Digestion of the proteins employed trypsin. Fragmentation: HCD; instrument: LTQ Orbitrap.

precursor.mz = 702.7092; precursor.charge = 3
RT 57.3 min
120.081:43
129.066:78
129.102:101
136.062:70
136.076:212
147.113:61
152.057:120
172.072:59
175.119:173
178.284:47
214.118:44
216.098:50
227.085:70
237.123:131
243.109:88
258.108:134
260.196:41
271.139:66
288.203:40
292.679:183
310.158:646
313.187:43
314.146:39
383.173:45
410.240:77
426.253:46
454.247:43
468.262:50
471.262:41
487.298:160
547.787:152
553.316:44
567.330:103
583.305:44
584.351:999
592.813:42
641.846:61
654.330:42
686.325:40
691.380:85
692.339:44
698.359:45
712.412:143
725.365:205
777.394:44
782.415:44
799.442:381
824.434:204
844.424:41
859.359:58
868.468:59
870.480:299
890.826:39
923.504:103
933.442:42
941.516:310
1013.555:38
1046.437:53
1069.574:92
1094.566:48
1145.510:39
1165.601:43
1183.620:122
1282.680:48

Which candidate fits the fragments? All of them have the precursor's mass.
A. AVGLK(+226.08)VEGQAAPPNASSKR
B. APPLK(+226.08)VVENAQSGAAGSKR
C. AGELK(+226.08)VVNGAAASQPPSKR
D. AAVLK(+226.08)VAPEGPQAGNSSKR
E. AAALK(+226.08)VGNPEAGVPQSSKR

Final answer: C, AGELK(+226.08)VVNGAAASQPPSKR. The number of matched b and y ions is 3 for A, 1 for B, 24 for C, 2 for D and 2 for E.

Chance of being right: 85%
Annotated peaks:
b(2) 129.066
int(NG) 172.072
y(1) 175.119
int(VN) 214.118
int(SQ) 216.098
int(NGA) 243.109
b(3) 258.108
int(VNG) 271.139
y(5) 2+ 292.679
int(VVN) 313.187
int(NGAA) 314.146
int(PPSK) 410.240
int(K(+226.08)V-CO) 426.253
int(K(+226.08)V) 454.247
int(LK(+226.08)) 468.262
y(9) 2+ 471.262
y(4) 487.298
b(9) 2+ 547.787
int(K(+226.08)VV) 553.316
y(5)-NH3 567.330
b(10) 2+ 583.305
y(5) 584.351
y(13) 2+ 641.846
int(GELK(+226.08)) 654.330
y(14) 2+ 691.380
y(6) 712.412
b(5) 725.365
y(7)-NH3 782.415
y(7) 799.442
b(6) 824.434
y(15) 2+ 868.468
y(8) 870.480
b(7) 923.504
y(9) 941.516
y(11) 1069.574
b(9) 1094.566
b(10) 1165.601
y(12) 1183.620
y(13) 1282.680